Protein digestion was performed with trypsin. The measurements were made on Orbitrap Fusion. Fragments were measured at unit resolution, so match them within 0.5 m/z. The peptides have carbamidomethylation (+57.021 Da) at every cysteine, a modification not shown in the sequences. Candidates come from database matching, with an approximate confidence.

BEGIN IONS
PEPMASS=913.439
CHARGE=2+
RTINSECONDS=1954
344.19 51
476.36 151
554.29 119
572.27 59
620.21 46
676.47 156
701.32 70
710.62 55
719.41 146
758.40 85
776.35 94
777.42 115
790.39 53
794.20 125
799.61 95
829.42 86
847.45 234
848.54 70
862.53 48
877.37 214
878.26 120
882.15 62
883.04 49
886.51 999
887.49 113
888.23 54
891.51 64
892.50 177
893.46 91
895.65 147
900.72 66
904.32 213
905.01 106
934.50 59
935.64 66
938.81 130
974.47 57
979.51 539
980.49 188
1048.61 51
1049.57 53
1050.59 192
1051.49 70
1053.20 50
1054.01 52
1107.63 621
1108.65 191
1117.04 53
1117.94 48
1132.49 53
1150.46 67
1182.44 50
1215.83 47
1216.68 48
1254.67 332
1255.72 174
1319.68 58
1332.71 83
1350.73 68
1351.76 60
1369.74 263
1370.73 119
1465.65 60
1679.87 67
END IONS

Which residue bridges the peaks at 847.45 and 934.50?
Here the gap is 87.05, a match for serine (S) with its residue mass of 87.03.

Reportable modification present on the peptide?
The answer is no.

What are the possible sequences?
EVDLDFGASDTSIDTLK 0.99

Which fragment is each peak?
476.36: y4 | 676.47: y6 | 777.42: y7 | 892.50: y8 | 979.51: y9 | 1050.59: y10 | 1107.63: y11 | 1254.67: y12 | 1369.74: y13 | 799.61: y15^2 | 344.19: b3 | 572.27: b5 | 719.41: b6 | 776.35: b7 | 847.45: b8 | 934.50: b9 | 1049.57: b10 | 1150.46: b11 | 1350.73: b13 | 1465.65: b14 | 790.39: y15-H2O^2 | 554.29: b5-H2O | 701.32: b6-H2O | 758.40: b7-H2O | 829.42: b8-H2O | 1132.49: b11-H2O | 1332.71: b13-H2O | 904.32: parent-H2O^2 | 848.54: b8 iso1 | 893.46: y8 iso1 | 980.49: y9 iso1 | 1051.49: y10 iso1 | 1108.65: y11 iso1 | 1255.72: y12 iso1 | 1370.73: y13 iso1

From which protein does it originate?
DUF4097 domain-containing protein (B2M23_19755, A0AAC9QXZ9), residues 138 to 154; number of other genes with the same peptide: 1.

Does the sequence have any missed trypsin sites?
No site was missed.

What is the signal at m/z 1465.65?
At m/z 1465.65: b14, corresponding to the first 14 residues (EVDLDFGASDTSID), charge 1+.